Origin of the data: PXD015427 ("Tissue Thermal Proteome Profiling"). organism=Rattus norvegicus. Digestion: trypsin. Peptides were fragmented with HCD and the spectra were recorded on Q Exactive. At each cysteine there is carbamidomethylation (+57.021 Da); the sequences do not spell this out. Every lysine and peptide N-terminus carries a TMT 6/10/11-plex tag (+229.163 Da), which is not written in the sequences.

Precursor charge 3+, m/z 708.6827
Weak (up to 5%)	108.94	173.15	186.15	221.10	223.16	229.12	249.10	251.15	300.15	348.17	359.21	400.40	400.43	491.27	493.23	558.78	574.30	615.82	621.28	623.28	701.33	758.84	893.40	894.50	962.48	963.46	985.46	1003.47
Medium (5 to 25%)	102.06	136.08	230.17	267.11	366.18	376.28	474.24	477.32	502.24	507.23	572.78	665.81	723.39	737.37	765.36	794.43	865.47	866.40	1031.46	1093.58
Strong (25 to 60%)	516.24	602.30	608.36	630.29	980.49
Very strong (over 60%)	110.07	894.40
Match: EDQYEHLDAADMTK
Probability correct: 99%
Modified residues: only the fixed ones
Formula: C85[13C]8H144N20[15N]2O32S
Theoretical neutral mass: 2123.0247 Da
Mass error: +0.7 ppm
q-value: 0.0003
Protein: Heat shock 70 kDa protein 4 (Hspa4, O88600)
Taxon: Rattus norvegicus
Stretches of unproven order: none
Explained peaks:
102.06: imm E
110.07: imm H
136.08: imm Y
223.16: HL-28 internal
229.12: LD internal
230.17: tag ion
249.10: EH-18 internal
251.15: HL internal
267.11: EH internal
300.15: LDA internal
359.21: b1
366.18: HLD internal
376.28: y1
474.24: b2
477.32: y2
507.23: b6-18^2
516.24: b6^2
572.78: b7^2
574.30: a3
602.30: b3
608.36: y3
615.82: y9^2
621.28: b8-18^2
630.29: b8^2
665.81: b9^2
701.33: b10^2
723.39: y4
737.37: a4
758.84: b11^2
765.36: b4
794.43: y5
865.47: y6
866.40: a5
894.40: b5
962.48: y7-18
963.46: y7-17
980.49: y7
1003.47: a6
1031.46: b6
1093.58: y8